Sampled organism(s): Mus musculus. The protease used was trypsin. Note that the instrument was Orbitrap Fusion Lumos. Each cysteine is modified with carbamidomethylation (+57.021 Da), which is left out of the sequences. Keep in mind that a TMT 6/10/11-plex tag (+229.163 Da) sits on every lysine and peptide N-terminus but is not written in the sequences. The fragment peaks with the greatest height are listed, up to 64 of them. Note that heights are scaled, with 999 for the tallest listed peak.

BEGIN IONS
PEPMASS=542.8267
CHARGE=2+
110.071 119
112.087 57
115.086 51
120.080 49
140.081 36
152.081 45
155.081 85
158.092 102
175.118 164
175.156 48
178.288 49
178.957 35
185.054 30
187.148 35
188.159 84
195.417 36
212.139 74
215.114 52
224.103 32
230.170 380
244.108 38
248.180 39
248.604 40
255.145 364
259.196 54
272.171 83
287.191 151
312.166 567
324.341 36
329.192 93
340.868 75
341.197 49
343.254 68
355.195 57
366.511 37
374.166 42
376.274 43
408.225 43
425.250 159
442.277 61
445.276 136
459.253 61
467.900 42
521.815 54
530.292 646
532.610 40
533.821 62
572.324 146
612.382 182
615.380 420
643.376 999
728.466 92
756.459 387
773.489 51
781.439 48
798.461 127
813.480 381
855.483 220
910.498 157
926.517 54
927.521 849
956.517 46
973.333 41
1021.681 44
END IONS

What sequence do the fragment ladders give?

With m/z 542.8267 and charge 2+, the precursor has a neutral mass of 1083.639 Da.

In the y series, reading runs from the C-terminus and begins at water plus a proton (19.018):
y1 175.118: +156.100 = R
y2 272.171: +97.053 = P
y3 329.192: +57.021 = G
y4 442.277: +113.085 = L/I
y6 612.382: +170.105 = a gap that may be A + V, or G + L/I (this step gives no order)
y7 798.461: +186.079 = W
Remainder from the last y ion to MH+: 286.19 = G with the terminal +229.16

b series, reading in from the N-terminus, initial value a proton (1.007):
b1 287.191: +286.184 = G with the terminal +229.16
b3 530.292: +243.101 = a gap that may be D + Q, or E + N, or G + W (this step gives no order)
b4 643.376: +113.084 = L/I
b5 756.459: +113.083 = L/I
b6 813.480: +57.021 = G
What remains between the final b ion and the whole peptide (MH+, less water)? 253.16 = a gap that may be P + R (this step gives no order)

From b 530.292, y 612.382 and the neutral mass: 57.02 = G

The peptide in the match is GWGLLGPR, at 1083.639 Da by calculation. The mass differences alone cannot distinguish L from I.

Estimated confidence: 99%
Ions assigned: [(175.12, "y1"), (272.17, "y2"), (329.19, "y3"), (442.28, "y4"), (612.38, "y6"), (798.46, "y7"), (287.19, "b1"), (530.29, "b3"), (643.38, "b4"), (756.46, "b5"), (813.48, "b6"), (158.09, "y1-NH3"), (255.15, "y2-NH3"), (312.17, "y3-NH3"), (425.25, "y4-NH3"), (781.44, "y7-NH3"), (259.20, "a1"), (445.28, "a2"), (615.38, "a4"), (728.47, "a5"), (533.82, "prec-H2O^2"), (155.08, "internal GP"), (244.11, "internal WG"), (112.09, "imm(R-NH3)"), (230.17, "intact tag")]